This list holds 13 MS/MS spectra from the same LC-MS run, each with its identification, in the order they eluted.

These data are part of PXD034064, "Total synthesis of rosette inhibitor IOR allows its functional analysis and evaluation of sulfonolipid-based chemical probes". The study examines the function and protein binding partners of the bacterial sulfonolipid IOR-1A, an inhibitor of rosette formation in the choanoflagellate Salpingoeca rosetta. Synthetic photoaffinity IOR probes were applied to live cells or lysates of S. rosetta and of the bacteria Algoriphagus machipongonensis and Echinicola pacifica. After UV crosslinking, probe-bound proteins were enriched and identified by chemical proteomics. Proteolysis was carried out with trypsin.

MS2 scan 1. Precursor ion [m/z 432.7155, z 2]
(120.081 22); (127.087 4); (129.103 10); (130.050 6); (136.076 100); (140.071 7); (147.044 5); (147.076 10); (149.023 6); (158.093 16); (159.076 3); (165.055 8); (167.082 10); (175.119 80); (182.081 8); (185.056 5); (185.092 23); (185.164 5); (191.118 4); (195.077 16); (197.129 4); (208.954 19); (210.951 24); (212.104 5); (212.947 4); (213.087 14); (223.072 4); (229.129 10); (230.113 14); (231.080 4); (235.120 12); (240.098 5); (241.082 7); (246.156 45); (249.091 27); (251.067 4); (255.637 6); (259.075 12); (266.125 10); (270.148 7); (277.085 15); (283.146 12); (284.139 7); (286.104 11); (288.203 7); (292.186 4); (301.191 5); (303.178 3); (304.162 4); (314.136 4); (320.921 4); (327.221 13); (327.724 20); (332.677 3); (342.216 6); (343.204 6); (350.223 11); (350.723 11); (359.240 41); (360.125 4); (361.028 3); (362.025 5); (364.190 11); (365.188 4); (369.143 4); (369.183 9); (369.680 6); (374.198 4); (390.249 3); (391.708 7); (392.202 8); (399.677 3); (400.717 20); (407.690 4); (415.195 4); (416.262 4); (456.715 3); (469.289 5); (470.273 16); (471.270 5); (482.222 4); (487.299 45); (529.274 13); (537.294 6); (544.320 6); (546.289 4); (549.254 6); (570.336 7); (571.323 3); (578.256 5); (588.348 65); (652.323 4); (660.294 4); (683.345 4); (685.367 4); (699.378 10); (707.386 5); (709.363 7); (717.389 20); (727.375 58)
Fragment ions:
| m/z | ion |
|---|---|
| 175.119 | y1 |
| 588.348 | y5 |
| 487.299 | y4 |
| 246.156 | y2 |
| 359.240 | y3 |
| 249.091 | a2 |
| 400.717 | parent-CH4SO 2+ |
| 717.389 | y6 |
| 470.273 | y4-NH3 |
| 158.093 | y1-NH3 |
| 277.085 | b2 |
| 213.087 | b2-CH4SO |
| 259.075 | b2-H2O |
| 699.378 | y6-H2O |
| 229.129 | y2-NH3 |
| 570.336 | y5-H2O |
| 342.216 | y3-NH3 |
| 469.289 | y4-H2O |
| 314.136 | b3-CH4SO |
| 360.125 | b3-H2O |
| 571.323 | y5-NH3 |
Putative peptide: M(+15.99)ETQIAR, 99%
Neutral mass: 863.416 Da

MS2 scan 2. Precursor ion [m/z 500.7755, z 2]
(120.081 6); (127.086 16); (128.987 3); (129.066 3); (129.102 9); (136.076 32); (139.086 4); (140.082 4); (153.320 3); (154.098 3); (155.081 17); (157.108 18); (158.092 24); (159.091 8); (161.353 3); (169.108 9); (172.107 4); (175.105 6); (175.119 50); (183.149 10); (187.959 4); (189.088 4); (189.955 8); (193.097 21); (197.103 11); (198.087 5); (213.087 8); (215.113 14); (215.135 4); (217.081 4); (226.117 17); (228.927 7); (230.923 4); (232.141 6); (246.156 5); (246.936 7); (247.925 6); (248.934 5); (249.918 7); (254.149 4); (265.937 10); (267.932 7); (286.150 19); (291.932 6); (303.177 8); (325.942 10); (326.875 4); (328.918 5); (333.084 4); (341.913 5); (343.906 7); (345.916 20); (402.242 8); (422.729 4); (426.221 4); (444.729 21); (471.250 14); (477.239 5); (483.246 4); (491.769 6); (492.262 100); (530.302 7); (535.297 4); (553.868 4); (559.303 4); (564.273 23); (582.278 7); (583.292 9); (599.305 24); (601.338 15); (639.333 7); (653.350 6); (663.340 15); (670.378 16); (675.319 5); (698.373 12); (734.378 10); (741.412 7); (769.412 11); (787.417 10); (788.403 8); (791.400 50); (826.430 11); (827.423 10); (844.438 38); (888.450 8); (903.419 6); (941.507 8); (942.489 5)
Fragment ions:
| m/z | ion |
|---|---|
| 492.262 | parent-NH3 2+ |
| 175.119 | y1 |
| 844.438 | y8 |
| 158.092 | y1-NH3 |
| 599.305 | b5 |
| 286.150 | y3-NH3 |
| 157.108 | y1-H2O |
| 670.378 | a6 |
| 601.338 | y6 |
| 471.250 | b4 |
| 215.113 | y2-NH3 |
| 698.373 | b6 |
| 769.412 | b7 |
| 826.430 | b8 |
| 197.103 | b2-NH3 |
| 787.417 | y7 |
| 827.423 | y8-NH3 |
| 303.177 | y3 |
| 402.242 | y4 |
| 159.091 | imm(W) |
| 530.302 | y5 |
| 741.412 | a7 |
| 582.278 | b5-NH3 |
| 491.769 | parent-H2O 2+ |
| 232.141 | y2 |
| 422.729 | y8 2+ |
| 129.066 | int. AG |
Putative peptide: RGWAQVAGR, 99%
Neutral mass: 999.536 Da

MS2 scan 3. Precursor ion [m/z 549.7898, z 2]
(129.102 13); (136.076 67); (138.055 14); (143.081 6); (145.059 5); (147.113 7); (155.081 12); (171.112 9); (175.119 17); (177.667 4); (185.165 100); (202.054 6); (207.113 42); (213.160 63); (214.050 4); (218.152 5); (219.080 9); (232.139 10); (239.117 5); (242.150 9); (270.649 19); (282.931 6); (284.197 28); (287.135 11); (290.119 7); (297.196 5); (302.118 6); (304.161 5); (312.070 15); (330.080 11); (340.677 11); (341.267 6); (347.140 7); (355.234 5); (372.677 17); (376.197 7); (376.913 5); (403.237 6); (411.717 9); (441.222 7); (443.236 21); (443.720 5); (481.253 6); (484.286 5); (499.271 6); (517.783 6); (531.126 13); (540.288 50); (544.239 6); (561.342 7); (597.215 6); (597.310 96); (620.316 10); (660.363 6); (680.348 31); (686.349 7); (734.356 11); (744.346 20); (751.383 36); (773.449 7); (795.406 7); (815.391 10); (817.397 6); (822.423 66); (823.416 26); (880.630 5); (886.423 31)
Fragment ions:
| m/z | ion |
|---|---|
| 185.165 | a2 |
| 597.310 | y7 |
| 822.423 | y10-CH4SO |
| 213.160 | b2 |
| 540.288 | y6 |
| 751.383 | y9-CH4SO |
| 680.348 | y8-CH4SO |
| 886.423 | y10 |
| 284.197 | b3 |
| 443.236 | y5 |
| 744.346 | y8 |
| 270.649 | y6 2+ |
| 175.119 | y1 |
| 372.677 | y8 2+ |
| 155.081 | int. GP |
| 340.677 | y8-CH4SO 2+ |
| 232.139 | y2 |
| 815.391 | y9 |
| 171.112 | int. VA |
| 242.150 | int. VAA |
| 219.080 | int. AM(+15.99) |
| 347.140 | int. AAM(+15.99)G |
| 290.119 | int. AAM(+15.99) |
| 302.118 | int. M(+15.99)GP |
| 143.081 | int. AA |
| 355.234 | b4 |
Putative peptide: IVAAM(+15.99)GPPGGGR, 99%
Neutral mass: 1097.565 Da

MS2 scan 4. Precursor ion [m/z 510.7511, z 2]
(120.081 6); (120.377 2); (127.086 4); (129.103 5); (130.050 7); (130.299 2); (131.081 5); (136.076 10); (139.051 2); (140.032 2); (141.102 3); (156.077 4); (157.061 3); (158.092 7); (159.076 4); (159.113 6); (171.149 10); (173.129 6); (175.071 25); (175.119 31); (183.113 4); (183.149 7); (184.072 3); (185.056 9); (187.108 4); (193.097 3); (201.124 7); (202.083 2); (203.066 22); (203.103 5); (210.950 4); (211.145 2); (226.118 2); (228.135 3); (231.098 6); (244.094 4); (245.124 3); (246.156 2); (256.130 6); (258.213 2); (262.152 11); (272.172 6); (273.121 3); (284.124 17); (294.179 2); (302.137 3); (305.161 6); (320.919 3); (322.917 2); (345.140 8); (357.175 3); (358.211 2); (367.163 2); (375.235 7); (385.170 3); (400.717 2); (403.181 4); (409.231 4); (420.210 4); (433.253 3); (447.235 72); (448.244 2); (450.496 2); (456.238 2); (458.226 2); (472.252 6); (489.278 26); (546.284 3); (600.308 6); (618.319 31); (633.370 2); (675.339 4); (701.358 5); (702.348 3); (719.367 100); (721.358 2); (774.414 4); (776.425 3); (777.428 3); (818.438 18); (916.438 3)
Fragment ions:
| m/z | ion |
|---|---|
| 719.367 | y6 |
| 618.319 | y5 |
| 175.119 | y1 |
| 489.278 | y4 |
| 175.071 | a2 |
| 203.066 | b2 |
| 818.438 | y7 |
| 284.124 | b3-H2O |
| 262.152 | y2 |
| 185.056 | b2-H2O |
| 345.140 | int. TEN |
| 201.124 | int. VT |
| 375.235 | y3 |
| 158.092 | y1-NH3 |
| 159.113 | int. SV-CO |
| 173.129 | int. VT-CO |
| 472.252 | y4-NH3 |
| 231.098 | int. TE |
| 600.308 | y5-H2O |
| 203.103 | int. TE-CO |
| 701.358 | y6-H2O |
| 403.181 | b4 |
| 244.094 | int. EN |
| 183.113 | int. VT-H2O |
| 187.108 | int. SV |
| 245.124 | y2-NH3 |
| 702.348 | y6-NH3 |
| 385.170 | b4-H2O |
| 228.135 | int. NI |
| 357.175 | int. ENI |
| 302.137 | b3 |
| 358.211 | y3-NH3 |
| 400.717 | y7-H2O 2+ |
| 458.226 | int. TENI |
Putative peptide: DSVTENISR, 99%
Neutral mass: 1019.488 Da

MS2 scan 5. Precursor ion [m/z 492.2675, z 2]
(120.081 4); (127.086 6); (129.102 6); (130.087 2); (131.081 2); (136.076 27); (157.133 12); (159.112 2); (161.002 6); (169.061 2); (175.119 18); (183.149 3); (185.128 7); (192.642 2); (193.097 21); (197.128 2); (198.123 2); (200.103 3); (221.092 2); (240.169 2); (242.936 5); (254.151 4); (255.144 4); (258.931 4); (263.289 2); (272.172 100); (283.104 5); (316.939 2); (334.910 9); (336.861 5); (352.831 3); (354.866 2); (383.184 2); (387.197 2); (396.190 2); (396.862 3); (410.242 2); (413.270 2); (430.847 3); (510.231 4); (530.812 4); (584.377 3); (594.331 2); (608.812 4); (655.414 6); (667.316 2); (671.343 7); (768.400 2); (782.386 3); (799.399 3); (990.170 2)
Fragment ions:
| m/z | ion |
|---|---|
| 272.172 | y2 |
| 175.119 | y1 |
| 157.133 | a2 |
| 185.128 | b2 |
| 671.343 | y6 |
| 255.144 | y2-NH3 |
| 799.399 | y7 |
| 200.103 | int. AQ |
| 782.386 | y7-NH3 |
| 387.197 | y3 |
Putative peptide: LAQGNLDPR, 98%
Neutral mass: 982.520 Da

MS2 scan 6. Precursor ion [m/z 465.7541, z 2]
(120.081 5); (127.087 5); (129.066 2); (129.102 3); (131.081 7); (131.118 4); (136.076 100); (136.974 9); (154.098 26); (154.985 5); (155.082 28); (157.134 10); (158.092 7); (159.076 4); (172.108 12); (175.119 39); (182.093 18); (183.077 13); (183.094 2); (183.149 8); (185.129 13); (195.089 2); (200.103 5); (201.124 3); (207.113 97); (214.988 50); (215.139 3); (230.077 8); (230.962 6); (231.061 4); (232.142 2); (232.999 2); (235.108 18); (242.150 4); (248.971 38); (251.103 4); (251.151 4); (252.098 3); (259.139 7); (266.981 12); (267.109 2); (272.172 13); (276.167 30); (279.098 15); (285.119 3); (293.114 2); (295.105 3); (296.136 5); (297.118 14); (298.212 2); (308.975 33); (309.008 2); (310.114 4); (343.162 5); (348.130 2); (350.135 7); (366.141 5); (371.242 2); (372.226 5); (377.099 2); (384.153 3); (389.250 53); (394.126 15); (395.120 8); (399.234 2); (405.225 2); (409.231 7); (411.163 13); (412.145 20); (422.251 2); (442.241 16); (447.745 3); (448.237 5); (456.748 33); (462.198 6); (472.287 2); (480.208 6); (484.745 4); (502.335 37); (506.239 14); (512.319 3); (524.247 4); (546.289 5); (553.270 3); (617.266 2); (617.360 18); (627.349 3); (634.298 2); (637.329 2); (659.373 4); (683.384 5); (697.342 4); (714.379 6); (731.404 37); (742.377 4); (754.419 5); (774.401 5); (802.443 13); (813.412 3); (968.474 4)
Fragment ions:
| m/z | ion |
|---|---|
| 389.250 | y3 |
| 175.119 | y1 |
| 502.335 | y4 |
| 731.404 | y6 |
| 456.748 | parent-H2O 2+ |
| 276.167 | y2 |
| 412.145 | b4-NH3 |
| 182.093 | b2-H2O |
| 617.360 | y5 |
| 297.118 | b3-NH3 |
| 183.077 | b2-NH3 |
| 802.443 | y7 |
| 411.163 | b4-H2O |
| 172.108 | a2 |
| 259.139 | y2-NH3 |
| 158.092 | y1-NH3 |
| 714.379 | y6-NH3 |
| 296.136 | b3-H2O |
| 372.226 | y3-NH3 |
| 200.103 | b2 |
| 343.162 | int. NDI |
| 524.247 | b5-H2O |
| 371.242 | y3-H2O |
| 637.329 | b6-H2O |
Putative peptide: QANDILTR, 99%
Neutral mass: 929.494 Da

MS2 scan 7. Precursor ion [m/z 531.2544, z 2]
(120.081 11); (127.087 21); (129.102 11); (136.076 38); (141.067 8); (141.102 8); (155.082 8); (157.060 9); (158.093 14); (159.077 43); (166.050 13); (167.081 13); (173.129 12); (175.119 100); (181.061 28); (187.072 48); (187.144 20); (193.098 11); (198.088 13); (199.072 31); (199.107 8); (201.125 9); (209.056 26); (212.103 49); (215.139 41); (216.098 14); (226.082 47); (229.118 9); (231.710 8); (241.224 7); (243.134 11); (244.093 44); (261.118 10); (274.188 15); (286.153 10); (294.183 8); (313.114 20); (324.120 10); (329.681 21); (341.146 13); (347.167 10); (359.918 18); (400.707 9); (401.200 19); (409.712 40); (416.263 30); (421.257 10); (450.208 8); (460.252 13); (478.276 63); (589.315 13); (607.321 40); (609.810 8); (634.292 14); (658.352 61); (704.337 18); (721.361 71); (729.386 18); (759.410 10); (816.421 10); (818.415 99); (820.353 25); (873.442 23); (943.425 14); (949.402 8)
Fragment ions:
| m/z | ion |
|---|---|
| 175.119 | y1 |
| 818.415 | y7 |
| 721.361 | y6 |
| 478.276 | y4 |
| 212.103 | int. NP |
| 187.072 | int. EG |
| 226.082 | b2-H2O |
| 244.093 | b2 |
| 159.077 | int. EG-CO |
| 607.321 | y5 |
| 409.712 | y7 2+ |
| 401.200 | y7-NH3 2+ |
| 704.337 | y6-NH3 |
| 274.188 | y2 |
| 158.093 | y1-NH3 |
| 216.098 | a2 |
| 341.146 | b3 |
| 589.315 | y5-H2O |
| 120.081 | imm(F) |
| 421.257 | y3 |
| 324.120 | b3-NH3 |
| 400.707 | y7-H2O 2+ |
Putative peptide: ENPNEGFVR, 99%
Neutral mass: 1060.494 Da

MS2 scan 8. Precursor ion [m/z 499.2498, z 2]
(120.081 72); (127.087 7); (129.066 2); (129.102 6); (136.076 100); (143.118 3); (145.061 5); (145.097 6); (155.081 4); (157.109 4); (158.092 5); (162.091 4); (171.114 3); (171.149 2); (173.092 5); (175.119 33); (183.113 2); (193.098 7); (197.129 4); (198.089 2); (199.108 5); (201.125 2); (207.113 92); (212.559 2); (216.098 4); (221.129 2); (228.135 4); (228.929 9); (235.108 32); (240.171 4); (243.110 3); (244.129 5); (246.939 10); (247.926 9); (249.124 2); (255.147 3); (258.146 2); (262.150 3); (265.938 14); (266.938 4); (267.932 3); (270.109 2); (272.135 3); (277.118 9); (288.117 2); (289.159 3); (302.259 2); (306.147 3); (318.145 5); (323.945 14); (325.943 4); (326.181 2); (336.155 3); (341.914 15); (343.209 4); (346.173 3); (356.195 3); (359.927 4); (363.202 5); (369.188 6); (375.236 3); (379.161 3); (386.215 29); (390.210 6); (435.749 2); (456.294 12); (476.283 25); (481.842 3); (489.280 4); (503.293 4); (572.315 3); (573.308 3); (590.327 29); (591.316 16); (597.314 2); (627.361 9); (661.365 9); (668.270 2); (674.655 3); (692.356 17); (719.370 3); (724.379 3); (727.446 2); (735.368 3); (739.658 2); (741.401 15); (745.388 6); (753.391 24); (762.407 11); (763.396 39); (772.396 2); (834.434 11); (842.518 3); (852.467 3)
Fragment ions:
| m/z | ion |
|---|---|
| 136.076 | imm(Y) |
| 207.113 | a2 |
| 763.396 | y7 |
| 175.119 | y1 |
| 235.108 | b2 |
| 476.283 | y4 |
| 692.356 | y6 |
| 591.316 | y5 |
| 834.434 | y8 |
| 145.097 | int. AT-CO |
| 745.388 | y7-H2O |
| 244.129 | int. AAT |
| 158.092 | y1-NH3 |
| 173.092 | int. AT |
| 363.202 | y3 |
| 155.081 | int. AT-H2O |
| 157.109 | y1-H2O |
| 346.173 | y3-NH3 |
| 306.147 | b3 |
| 288.117 | int. ATD |
| 270.109 | int. ATD-H2O |
| 201.125 | int. LS |
| 183.113 | int. LS-H2O |
Putative peptide: YAATDLSTR, 99%
Neutral mass: 996.485 Da

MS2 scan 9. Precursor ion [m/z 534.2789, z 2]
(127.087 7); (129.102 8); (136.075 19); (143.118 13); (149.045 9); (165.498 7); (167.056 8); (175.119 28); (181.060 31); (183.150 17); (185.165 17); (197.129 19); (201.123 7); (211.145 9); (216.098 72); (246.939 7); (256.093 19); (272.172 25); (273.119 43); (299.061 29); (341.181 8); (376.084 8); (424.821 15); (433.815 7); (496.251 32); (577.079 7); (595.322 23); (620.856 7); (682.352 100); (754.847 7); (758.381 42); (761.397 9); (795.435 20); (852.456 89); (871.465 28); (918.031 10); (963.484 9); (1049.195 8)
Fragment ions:
| m/z | ion |
|---|---|
| 682.352 | y6 |
| 852.456 | y8 |
| 216.098 | b2 |
| 273.119 | b3 |
| 496.251 | y4 |
| 175.119 | y1 |
| 595.322 | y5 |
| 795.435 | y7 |
| 136.075 | imm(Y) |
| 256.093 | b3-NH3 |
| 963.484 | y9-NH3 |
| 201.123 | int. IS |
Putative peptide: SQGISVTYGR, 99%
Neutral mass: 1066.543 Da

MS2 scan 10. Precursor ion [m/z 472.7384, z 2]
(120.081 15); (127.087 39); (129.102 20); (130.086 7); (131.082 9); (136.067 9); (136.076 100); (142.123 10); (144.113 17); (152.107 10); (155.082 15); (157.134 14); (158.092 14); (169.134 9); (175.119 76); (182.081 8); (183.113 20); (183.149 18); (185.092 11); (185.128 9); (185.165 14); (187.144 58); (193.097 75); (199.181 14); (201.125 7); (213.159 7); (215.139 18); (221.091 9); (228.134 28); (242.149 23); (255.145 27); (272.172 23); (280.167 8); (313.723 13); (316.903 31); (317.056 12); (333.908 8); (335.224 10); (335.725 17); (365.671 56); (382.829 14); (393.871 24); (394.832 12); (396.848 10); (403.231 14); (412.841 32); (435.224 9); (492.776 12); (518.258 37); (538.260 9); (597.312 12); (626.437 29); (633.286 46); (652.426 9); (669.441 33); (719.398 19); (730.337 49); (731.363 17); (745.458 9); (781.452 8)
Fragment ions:
| m/z | ion |
|---|---|
| 175.119 | y1 |
| 187.144 | a2 |
| 365.671 | y6 2+ |
| 730.337 | y6 |
| 633.286 | y5 |
| 518.258 | y4 |
| 215.139 | b2 |
| 403.231 | y3 |
| 158.092 | y1-NH3 |
Putative peptide: LTPDDLDR, 98%
Neutral mass: 943.462 Da

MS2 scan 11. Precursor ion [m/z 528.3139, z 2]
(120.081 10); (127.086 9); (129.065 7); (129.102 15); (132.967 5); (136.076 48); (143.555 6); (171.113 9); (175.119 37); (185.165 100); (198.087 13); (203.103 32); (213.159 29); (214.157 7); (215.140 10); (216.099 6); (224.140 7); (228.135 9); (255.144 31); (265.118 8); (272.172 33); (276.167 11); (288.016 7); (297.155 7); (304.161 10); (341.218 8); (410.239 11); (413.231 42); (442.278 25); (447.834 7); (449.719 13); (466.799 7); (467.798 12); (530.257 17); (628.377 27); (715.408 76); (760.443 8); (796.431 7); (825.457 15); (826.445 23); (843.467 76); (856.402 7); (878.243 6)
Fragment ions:
| m/z | ion |
|---|---|
| 185.165 | a2 |
| 843.467 | y8 |
| 715.408 | y7 |
| 413.231 | y8-H2O 2+ |
| 175.119 | y1 |
| 272.172 | y2 |
| 255.144 | y2-NH3 |
| 213.159 | b2 |
| 628.377 | y6 |
| 442.278 | y4 |
| 826.445 | y8-NH3 |
| 825.457 | y8-H2O |
| 198.087 | int. QS-H2O |
| 410.239 | b4-H2O |
| 228.135 | int. VQ |
| 171.113 | int. GL |
| 341.218 | b3 |
| 216.099 | int. QS |
Putative peptide: IVQSVSGLPR, 99%
Neutral mass: 1054.613 Da

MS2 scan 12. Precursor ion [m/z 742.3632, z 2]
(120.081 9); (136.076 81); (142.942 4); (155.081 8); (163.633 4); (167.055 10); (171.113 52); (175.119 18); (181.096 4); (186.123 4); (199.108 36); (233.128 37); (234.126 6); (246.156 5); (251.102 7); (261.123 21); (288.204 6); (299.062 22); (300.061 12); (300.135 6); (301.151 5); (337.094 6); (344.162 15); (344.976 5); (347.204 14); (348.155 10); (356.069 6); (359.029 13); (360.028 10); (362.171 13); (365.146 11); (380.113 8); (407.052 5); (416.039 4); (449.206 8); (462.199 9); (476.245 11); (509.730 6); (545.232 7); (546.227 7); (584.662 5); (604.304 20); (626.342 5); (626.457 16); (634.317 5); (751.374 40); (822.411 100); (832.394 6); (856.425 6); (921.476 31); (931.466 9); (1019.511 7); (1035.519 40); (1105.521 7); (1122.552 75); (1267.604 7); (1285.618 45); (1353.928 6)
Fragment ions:
| m/z | ion |
|---|---|
| 822.411 | y7 |
| 136.076 | imm(Y) |
| 1122.552 | y10 |
| 171.113 | a2 |
| 1285.618 | y11 |
| 1035.519 | y9 |
| 751.374 | y6 |
| 233.128 | int. PY-CO |
| 199.108 | b2 |
| 921.476 | y8 |
| 261.123 | int. PY |
| 604.304 | y5 |
| 175.119 | y1 |
| 344.162 | b3-H2O |
| 347.204 | y3 |
| 362.171 | b3 |
| 476.245 | y4 |
| 365.146 | int. YSN |
| 348.155 | int. PYS |
| 462.199 | int. PYSN |
| 120.081 | imm(F) |
| 449.206 | b4 |
| 545.232 | b5-H2O |
| 1267.604 | y11-H2O |
| 251.102 | int. YS |
| 1105.521 | y10-NH3 |
| 301.151 | int. SNV |
| 246.156 | y2 |
| 181.096 | b2-H2O |
Putative peptide: TPYSNVAFQETAR, 99%
Neutral mass: 1482.712 Da

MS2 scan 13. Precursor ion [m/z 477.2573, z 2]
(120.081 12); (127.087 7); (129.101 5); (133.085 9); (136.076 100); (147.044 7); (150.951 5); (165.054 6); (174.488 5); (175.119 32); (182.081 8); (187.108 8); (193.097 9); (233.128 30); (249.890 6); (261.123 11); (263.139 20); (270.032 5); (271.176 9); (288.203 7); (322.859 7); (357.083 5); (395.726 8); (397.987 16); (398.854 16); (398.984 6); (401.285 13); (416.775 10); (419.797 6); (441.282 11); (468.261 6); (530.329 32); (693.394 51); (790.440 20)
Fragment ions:
| m/z | ion |
|---|---|
| 136.076 | imm(Y) |
| 693.394 | y5 |
| 175.119 | y1 |
| 530.329 | y4 |
| 233.128 | a2 |
| 790.440 | y6 |
| 401.285 | y3 |
| 261.123 | b2 |
| 271.176 | y2-NH3 |
| 395.726 | y6 2+ |
| 288.203 | y2 |
Putative peptide: YPYELLR, 99%
Neutral mass: 952.500 Da